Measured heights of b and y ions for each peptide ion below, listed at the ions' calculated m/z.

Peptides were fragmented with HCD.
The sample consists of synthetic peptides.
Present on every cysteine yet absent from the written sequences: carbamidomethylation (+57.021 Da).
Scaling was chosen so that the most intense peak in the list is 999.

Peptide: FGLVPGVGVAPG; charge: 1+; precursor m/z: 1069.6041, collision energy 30
173.092 [120] [y2]
205.097 [100] [b2]
318.181 [410] [b3]
417.250 [90] [b4]
571.324 [260] [b6]
653.362 [999] [y8]
670.392 [120] [b7]
727.414 [180] [b8]
826.482 [180] [b9]
897.519 [210] [b10]

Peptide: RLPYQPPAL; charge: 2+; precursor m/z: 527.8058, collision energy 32
132.102 [40] [y1]
265.658 [10] [b4(2+)]
270.192 [60] [b2]
300.192 [160] [y3]
329.687 [110] [b5(2+)]
367.245 [10] [b3]
378.214 [60] [b6(2+)]
397.245 [719] [y4]
426.740 [10] [b7(2+)]
530.309 [160] [b4]
658.367 [999] [b5]
755.420 [10] [b6]
923.510 [80] [b8]

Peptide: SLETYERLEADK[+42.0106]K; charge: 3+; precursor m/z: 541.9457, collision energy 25
201.123 [150] [b2]
317.218 [50] [y2]
330.166 [30] [b3]
431.214 [10] [b4]
451.259 [20] [y7(2+)]
503.282 [20] [y4]
515.780 [40] [y8(2+)]
597.312 [90] [y9(2+)]
647.836 [310] [y10(2+)]
712.357 [999] [y11(2+)]
768.899 [10] [y12(2+)]

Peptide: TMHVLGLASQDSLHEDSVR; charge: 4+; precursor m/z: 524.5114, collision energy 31
175.119 [140] [y1]
233.095 [20] [b2]
235.115 [20] [b4(2+)]
274.187 [20] [y2]
320.168 [20] [b6(2+)]
361.219 [200] [y3]
370.154 [270] [b3]
371.678 [270] [y6(2+)]
376.710 [40] [b7(2+)]
395.855 [10] [y10(3+)]
412.228 [20] [b8(2+)]
424.865 [50] [y11(3+)]
428.220 [70] [y7(2+)]
469.223 [170] [b4]
471.736 [210] [y8(2+)]
476.246 [170] [y4]
529.249 [619] [y9(2+)]
582.307 [100] [b5]
593.278 [210] [y10(2+)]
605.289 [360] [y5]
636.794 [999] [y11(2+)]
639.328 [589] [b6]
665.330 [30] [y18(3+)]
672.313 [500] [y12(2+)]
728.855 [20] [y13(2+)]
742.348 [400] [y6]
752.412 [370] [b7]
757.366 [60] [y14(2+)]
823.449 [100] [b8]
855.432 [80] [y7]
942.464 [100] [y8]
1057.491 [150] [y9]

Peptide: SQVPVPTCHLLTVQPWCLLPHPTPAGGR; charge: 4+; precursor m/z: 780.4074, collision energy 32
175.119 [40] [y1]
216.098 [999] [b2]
315.166 [170] [b3]
328.180 [20] [y7(2+)]
445.236 [80] [y9(2+)]
457.252 [80] [y5]
501.778 [40] [y10(2+)]
511.287 [20] [b5]
638.335 [30] [y12(2+)]
655.352 [340] [y7]
779.901 [200] [y14(2+)]
780.914 [130] [b14(2+)]
792.411 [60] [y8]
804.081 [20] [y21(3+)]
843.930 [20] [y15(2+)]
870.114 [220] [y23(3+)]
889.464 [609] [y9]
893.464 [50] [y16(2+)]
903.137 [20] [y24(3+)]
922.480 [40] [b16(2+)]
935.488 [110] [y25(3+)]
943.988 [70] [y17(2+)]
968.511 [30] [y26(3+)]
1000.530 [80] [y18(2+)]
1002.548 [90] [y10]
1057.072 [30] [y19(2+)]
1115.632 [40] [y11]
1125.602 [30] [y20(2+)]
1256.141 [20] [y22(2+)]
1275.663 [50] [y12]
1304.667 [30] [y23(2+)]
1333.693 [20] [b12]
1558.795 [50] [y14]

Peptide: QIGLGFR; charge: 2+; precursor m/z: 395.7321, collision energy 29
175.119 [90] [y1]
242.150 [20] [b2]
322.187 [30] [y2]
379.209 [519] [y3]
492.293 [60] [y4]
549.314 [999] [y5]
662.398 [50] [y6]

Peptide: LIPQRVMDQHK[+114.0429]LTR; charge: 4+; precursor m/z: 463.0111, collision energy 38
175.119 [440] [y1]
227.175 [190] [b2]
276.167 [310] [y2]
384.727 [370] [y5(2+)]
389.251 [859] [y3]
448.757 [30] [y6(2+)]
506.270 [50] [y7(2+)]
509.272 [80] [y11(3+)]
541.623 [579] [y12(3+)]
571.790 [40] [y8(2+)]
621.325 [30] [y9(2+)]
631.389 [999] [y4]
699.375 [70] [y10(2+)]
763.404 [150] [y11(2+)]
768.448 [290] [y5]
811.931 [40] [y12(2+)]
896.506 [60] [y6]
1011.533 [60] [y7]

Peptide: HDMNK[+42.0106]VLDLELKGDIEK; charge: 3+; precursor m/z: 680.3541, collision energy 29
147.113 [999] [y1]
253.093 [509] [b2]
334.645 [839] [b5(2+)]
384.179 [230] [b6(2+)]
389.239 [110] [y3]
401.737 [170] [y7(2+)]
440.721 [140] [b7(2+)]
522.800 [539] [y9(2+)]
561.288 [679] [y5]
580.314 [230] [y10(2+)]
668.282 [759] [b5]
689.383 [490] [y6]
767.350 [869] [b6]
802.467 [519] [y7]
825.911 [719] [b14(2+)]
880.435 [170] [b7]
893.985 [480] [y15(2+)]
931.509 [430] [y8]
951.498 [539] [y16(2+)]
995.461 [789] [b8]
1044.594 [240] [y9]
1159.620 [490] [y10]
1237.588 [190] [b10]
1272.705 [480] [y11]
1350.672 [190] [b11]

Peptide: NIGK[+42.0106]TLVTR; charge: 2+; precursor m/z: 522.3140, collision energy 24
175.119 [10] [y1]
228.134 [280] [b2]
276.167 [50] [y2]
285.156 [20] [b3]
375.235 [50] [y3]
408.751 [30] [y7(2+)]
455.261 [40] [b4]
465.293 [90] [y8(2+)]
488.319 [40] [y4]
556.309 [10] [b5]
589.367 [180] [y5]
669.393 [10] [b6]
759.472 [70] [y6]
816.494 [999] [y7]